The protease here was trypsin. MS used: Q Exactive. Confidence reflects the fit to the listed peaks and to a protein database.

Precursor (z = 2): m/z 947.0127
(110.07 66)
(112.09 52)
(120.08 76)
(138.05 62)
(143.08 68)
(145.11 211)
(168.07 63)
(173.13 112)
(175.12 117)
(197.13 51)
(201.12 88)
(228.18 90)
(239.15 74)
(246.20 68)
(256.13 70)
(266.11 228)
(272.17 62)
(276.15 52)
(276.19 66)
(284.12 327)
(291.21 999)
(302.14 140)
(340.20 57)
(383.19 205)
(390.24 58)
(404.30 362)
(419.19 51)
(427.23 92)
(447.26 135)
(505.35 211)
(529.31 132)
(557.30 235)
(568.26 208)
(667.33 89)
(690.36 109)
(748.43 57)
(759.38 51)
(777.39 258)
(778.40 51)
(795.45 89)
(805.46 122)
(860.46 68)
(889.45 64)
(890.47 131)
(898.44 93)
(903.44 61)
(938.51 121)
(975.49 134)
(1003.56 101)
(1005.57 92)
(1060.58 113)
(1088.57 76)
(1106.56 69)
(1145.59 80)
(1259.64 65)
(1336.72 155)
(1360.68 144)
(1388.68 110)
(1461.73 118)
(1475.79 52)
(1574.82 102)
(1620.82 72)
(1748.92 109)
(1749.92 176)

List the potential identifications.
[Acetyl]-ASTVRPSFSLGNETLK[iTRAQ4plex] 99%

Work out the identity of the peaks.
291.21	y_1
404.30	y_2
505.35	y_3
748.43	y_5
805.46	y_6
1005.57	y_8
1336.72	y_11
302.14	b_3
557.30	b_5
975.49	b_9
1088.57	b_10
1145.59	b_11
1259.64	b_12
1388.68	b_13
1475.79	y_12-NH3
284.12	b_3-H2O
383.19	b_4-H2O
529.31	a_5
1060.58	a_10
1360.68	a_13
938.51	prec-NH3++
173.13	int. TV-CO
201.12	int. TV
419.19	int. PSFS
112.09	Imm-R-NH3
120.08	Imm-F
145.11	tag ion

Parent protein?
Xaa-Pro dipeptidase (Pepd, Q11136), residues 2 to 17.

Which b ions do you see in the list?
b3, b5, b9, b10, b11, b12 and b13.

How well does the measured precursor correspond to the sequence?
Since the calculated m/z is 947.0135, the error works out to -0.9 ppm.

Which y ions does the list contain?
y1, y2, y3, y5, y6, y8 and y11.